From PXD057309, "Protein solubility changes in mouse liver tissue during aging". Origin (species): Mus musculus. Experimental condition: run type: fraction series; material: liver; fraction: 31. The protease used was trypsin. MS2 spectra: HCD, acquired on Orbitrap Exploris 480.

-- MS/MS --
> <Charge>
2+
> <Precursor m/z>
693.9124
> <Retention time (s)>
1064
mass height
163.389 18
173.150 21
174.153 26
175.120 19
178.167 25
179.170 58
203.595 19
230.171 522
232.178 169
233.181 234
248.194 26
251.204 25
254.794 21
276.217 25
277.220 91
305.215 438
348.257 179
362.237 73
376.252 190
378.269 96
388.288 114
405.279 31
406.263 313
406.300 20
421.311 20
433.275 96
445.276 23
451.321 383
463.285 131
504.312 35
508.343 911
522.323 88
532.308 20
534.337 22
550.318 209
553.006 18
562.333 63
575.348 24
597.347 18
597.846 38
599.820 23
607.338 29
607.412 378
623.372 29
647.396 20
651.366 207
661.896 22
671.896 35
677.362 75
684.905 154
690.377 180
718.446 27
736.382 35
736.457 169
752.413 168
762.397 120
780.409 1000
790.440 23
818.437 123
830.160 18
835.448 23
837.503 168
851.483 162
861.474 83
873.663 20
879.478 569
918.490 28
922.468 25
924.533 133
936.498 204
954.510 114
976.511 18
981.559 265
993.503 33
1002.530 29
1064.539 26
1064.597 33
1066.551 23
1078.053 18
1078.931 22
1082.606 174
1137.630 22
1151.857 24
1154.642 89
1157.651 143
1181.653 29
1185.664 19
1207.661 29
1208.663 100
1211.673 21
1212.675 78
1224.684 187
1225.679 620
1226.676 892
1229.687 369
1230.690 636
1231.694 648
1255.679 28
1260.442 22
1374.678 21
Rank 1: [TMTpro]-TGSTIDGK[TMTpro] (tentative, 40%); alternatively [TMTpro]-TGSITDGK[TMTpro] (speculative, 35%)
The peaks leave doubt about the order of one residue pair.
Matched peaks (best match): 305.215 -> cleaved tag; 378.269 -> a1; 406.263 -> b1; 445.276 -> b2-H2O; 451.321 -> y1; 463.285 -> b2; 508.343 -> y2; 522.323 -> a3; 532.308 -> b3-H2O; 550.318 -> b3; 623.372 -> y3; 651.366 -> b4; 684.905 -> parent-H2O++; 718.446 -> y4-H2O; 736.457 -> y4; 837.503 -> y5; 851.483 -> a6; 861.474 -> b6-H2O; 879.478 -> b6; 918.490 -> b7-H2O; 924.533 -> y6; 936.498 -> b7; 981.559 -> y7